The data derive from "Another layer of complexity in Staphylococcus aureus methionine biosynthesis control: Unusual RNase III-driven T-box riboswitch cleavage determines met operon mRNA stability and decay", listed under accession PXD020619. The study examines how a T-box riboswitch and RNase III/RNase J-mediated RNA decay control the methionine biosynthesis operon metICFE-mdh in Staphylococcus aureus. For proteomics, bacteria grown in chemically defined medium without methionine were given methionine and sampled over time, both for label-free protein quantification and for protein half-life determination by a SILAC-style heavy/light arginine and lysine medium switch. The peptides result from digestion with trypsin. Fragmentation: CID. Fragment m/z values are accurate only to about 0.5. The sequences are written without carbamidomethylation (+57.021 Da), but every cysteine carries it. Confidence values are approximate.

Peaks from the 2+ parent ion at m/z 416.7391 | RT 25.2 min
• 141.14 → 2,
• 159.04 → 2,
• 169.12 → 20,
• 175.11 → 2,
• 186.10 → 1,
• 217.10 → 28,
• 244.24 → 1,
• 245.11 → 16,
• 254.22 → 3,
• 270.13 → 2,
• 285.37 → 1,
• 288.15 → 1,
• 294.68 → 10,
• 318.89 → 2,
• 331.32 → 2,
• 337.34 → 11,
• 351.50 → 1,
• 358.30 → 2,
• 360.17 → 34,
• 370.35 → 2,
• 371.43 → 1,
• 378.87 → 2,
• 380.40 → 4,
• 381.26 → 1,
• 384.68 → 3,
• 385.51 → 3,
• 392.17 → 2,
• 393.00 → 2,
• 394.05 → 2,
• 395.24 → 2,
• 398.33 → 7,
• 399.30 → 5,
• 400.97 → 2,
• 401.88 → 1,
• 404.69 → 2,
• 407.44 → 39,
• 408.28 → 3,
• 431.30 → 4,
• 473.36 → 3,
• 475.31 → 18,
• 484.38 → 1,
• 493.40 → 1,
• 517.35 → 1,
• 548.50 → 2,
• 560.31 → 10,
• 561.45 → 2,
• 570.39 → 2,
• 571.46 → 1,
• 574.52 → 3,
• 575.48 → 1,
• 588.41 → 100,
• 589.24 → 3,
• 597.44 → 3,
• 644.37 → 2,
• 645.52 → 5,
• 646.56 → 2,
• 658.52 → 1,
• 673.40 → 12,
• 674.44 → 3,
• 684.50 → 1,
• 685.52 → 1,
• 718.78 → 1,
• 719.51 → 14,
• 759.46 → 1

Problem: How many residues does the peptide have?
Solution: A total of 7 residues.

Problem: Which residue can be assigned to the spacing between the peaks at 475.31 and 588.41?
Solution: Subtraction gives 113.10, which matches the residue mass of leucine or isoleucine (L/I) (113.08).

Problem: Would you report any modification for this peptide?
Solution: Negative.

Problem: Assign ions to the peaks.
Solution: 360.17 y3 +GKR, 475.31 y4 +D, 588.41 y5 +L, 294.68 y5++, 719.51 y6 +M, 245.11 b2 +IM, 473.36 b4 +LD, 217.10 a2, 407.44 precursor-H2O++, 589.24 y5 iso1

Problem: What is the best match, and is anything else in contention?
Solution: IMLDGKR
Match probability: 98%

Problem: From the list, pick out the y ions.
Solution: y3, y4, y5 and y6.

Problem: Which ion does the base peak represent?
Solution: The peak at m/z 588.41 belongs to y5, i.e. the last 5 residues (LDGKR), charge 1+.

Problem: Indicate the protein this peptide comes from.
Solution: Small ribosomal subunit protein uS7 (rpsG, A6QEJ8), residues 30 to 36.

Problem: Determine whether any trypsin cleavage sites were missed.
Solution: Yes; the enzyme missed 1, after K6.